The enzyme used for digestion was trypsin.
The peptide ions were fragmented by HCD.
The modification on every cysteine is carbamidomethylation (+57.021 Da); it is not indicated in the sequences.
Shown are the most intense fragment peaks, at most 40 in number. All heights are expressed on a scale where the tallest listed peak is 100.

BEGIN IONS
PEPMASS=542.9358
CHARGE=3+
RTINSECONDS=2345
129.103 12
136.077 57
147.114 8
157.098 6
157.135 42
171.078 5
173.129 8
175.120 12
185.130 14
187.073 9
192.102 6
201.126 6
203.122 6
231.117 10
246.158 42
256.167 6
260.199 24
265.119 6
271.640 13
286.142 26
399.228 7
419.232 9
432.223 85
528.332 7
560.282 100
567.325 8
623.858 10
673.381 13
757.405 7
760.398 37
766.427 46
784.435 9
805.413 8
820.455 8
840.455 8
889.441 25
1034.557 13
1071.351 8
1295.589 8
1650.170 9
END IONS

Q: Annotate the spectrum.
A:
y1 +R: 175.120
y2 +A: 246.158
y4 +GE: 432.223
y5 +Q: 560.282
y7 +SI: 760.398
y8 +E: 889.441
b2 +AL: 185.130
y5-18^2: 271.640
a2: 157.135
internal SI-28: 173.129
internal GE: 187.073
internal SI: 201.126
imm. Y: 136.077

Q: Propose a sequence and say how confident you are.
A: ALYSTAMESIQGEAR
Confidence: 99%
Other contenders: none close

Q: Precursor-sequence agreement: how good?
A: The error is +8.4 ppm relative to the theoretical m/z of 542.9313.

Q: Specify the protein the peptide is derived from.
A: Phosphatidylinositol 4-phosphate 5-kinase type-1 alpha (PIP5K1A, Q99755), residues 358 to 372; number of other genes with the same peptide: 1.

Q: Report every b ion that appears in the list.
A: b2.

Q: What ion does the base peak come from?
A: That's y5 at m/z 560.282, in other words the last 5 residues (QGEAR), charge 1+.